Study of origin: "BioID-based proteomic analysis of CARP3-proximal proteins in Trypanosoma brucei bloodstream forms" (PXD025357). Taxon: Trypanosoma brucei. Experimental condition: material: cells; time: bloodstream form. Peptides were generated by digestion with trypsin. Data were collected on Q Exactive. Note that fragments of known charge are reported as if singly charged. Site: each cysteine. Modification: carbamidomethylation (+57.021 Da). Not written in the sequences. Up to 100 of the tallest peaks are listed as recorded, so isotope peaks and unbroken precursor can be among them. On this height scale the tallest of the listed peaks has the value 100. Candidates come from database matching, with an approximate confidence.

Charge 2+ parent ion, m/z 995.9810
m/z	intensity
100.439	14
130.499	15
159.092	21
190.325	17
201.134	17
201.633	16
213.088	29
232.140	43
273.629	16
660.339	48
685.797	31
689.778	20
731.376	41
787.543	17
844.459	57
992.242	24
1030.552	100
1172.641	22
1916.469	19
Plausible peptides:
1) VGEEMDSNVSVLASGNAVGR: 0.90
PTMs: none; Precursor error: +2.4 ppm; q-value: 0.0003; Neutral mass: 1989.947 Da
Fragment annotation: y2 (232.140), y7 (660.339), y8 (731.376), y9 (844.459), y11 (1030.552)